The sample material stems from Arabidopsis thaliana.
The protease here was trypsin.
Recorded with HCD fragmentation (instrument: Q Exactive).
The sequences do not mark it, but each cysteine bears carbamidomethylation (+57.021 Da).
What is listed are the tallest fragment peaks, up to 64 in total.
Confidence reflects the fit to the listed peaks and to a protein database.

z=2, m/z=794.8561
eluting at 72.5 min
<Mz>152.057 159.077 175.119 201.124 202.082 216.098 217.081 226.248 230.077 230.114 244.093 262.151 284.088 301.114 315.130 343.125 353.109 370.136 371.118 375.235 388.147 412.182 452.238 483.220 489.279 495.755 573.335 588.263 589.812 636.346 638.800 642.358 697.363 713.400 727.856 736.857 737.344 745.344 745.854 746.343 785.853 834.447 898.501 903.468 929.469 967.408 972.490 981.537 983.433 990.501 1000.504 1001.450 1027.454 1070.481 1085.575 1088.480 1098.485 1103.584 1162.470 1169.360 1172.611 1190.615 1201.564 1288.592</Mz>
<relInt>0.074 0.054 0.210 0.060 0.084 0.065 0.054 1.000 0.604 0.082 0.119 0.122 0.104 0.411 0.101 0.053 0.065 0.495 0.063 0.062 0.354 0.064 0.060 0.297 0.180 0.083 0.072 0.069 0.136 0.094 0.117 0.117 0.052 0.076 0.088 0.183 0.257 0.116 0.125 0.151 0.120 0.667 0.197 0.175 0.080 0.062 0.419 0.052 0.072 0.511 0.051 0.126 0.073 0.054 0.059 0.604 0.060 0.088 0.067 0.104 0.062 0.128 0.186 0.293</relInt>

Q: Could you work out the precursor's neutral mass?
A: 1587.698 Da, the result of (m/z minus 1.00728) times 2.

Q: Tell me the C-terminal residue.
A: The residue is arginine (R).

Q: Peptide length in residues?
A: 14 residues long.

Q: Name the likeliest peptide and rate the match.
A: NDASISS[Phospho]PTFNLSR
Confidence in the match: 0.99

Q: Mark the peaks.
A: 159.08 = int AS | 175.12 = y1 | 201.12 = int SI | 202.08 = a2 | 230.08 = b2 | 262.15 = y2 | 284.09 = b3-NH3 | 301.11 = b3 | 370.14 = b4-H2O | 371.12 = b4-NH3 | 375.24 = y3 | 388.15 = b4 | 452.24 = y8-H3PO4++ | 483.22 = b5-H2O | 489.28 = y4 | 495.76 = y9-H3PO4++ | 588.26 = b6 | 636.35 = y5 | 785.85 = precursor-H2O++ | 834.45 = y7 | 903.47 = y8-H3PO4 | 983.43 = y8-H2O | 990.50 = y9-H3PO4 | 1001.45 = y8 | 1088.48 = y9 | 1103.58 = y10-H3PO4 | 1190.62 = y11-H3PO4 | 1201.56 = y10 | 1288.59 = y11

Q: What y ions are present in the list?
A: y1, y2, y3, y4, y5, y7, y8, y9, y10 and y11.